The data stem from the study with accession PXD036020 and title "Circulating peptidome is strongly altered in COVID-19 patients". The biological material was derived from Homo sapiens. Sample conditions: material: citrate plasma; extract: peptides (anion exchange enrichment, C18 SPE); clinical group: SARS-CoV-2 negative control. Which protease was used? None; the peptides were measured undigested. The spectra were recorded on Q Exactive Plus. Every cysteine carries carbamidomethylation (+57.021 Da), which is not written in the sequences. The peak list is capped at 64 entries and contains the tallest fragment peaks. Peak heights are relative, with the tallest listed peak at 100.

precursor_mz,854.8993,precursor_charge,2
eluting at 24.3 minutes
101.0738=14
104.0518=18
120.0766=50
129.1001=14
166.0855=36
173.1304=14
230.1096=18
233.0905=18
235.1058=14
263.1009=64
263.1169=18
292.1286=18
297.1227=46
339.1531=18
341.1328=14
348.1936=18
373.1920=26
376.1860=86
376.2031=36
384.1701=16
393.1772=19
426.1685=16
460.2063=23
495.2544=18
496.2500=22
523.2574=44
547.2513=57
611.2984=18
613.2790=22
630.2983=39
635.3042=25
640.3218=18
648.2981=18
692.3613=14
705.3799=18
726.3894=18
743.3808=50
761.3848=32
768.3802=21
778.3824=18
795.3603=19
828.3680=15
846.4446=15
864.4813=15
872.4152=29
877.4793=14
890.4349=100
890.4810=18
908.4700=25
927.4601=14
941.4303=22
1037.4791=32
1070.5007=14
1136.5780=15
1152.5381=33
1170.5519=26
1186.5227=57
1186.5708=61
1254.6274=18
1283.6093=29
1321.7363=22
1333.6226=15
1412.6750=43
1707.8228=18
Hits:
  FDIFPGTYQTLEMF (almost certain, 99%)
Mods: none
Elemental formula: C82H113N15O23S
Monoisotopic mass: 1707.7854 Da
Mass error: -0.8 ppm
Intensity explained: 39%
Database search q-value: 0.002
Protein match: Ceruloplasmin (CP, P00450)
Species: Homo sapiens
Explained peaks:
101.0738=14 unassigned
104.0518=18 imm(M)
120.0766=50 unassigned
129.1001=14 unassigned
166.0855=36 y1+
173.1304=14 unassigned
230.1096=18 unassigned
233.0905=18 unassigned
235.1058=14 a2+
263.1009=64 b2+
263.1169=18 unassigned
292.1286=18 unassigned
297.1227=46 y2+
339.1531=18 unassigned
341.1328=14 unassigned
348.1936=18 a3+
373.1920=26 unassigned
376.1860=86 b3+
376.2031=36 unassigned
384.1701=16 unassigned
393.1772=19 internal-TYQ
426.1685=16 y3+
460.2063=23 unassigned
495.2544=18 unassigned
496.2500=22 unassigned
523.2574=44 b4+
547.2513=57 internal-PGTYQ
611.2984=18 unassigned
613.2790=22 unassigned
630.2983=39 unassigned
635.3042=25 unassigned
640.3218=18 unassigned
648.2981=18 internal-PGTYQT
692.3613=14 unassigned
705.3799=18 unassigned
726.3894=18 unassigned
743.3808=50 unassigned
761.3848=32 unassigned
768.3802=21 unassigned
778.3824=18 b7+
795.3603=19 unassigned
828.3680=15 unassigned
846.4446=15 unassigned
864.4813=15 unassigned
872.4152=29 unassigned
877.4793=14 unassigned
890.4349=100 unassigned
890.4810=18 unassigned
908.4700=25 unassigned
927.4601=14 unassigned
941.4303=22 b8+
1037.4791=32 unassigned
1070.5007=14 unassigned
1136.5780=15 unassigned
1152.5381=33 b10-H2O+
1170.5519=26 b10+
1186.5227=57 y10+
1186.5708=61 unassigned
1254.6274=18 unassigned
1283.6093=29 b11+
1321.7363=22 unassigned
1333.6226=15 y11+
1412.6750=43 b12+
1707.8228=18 unassigned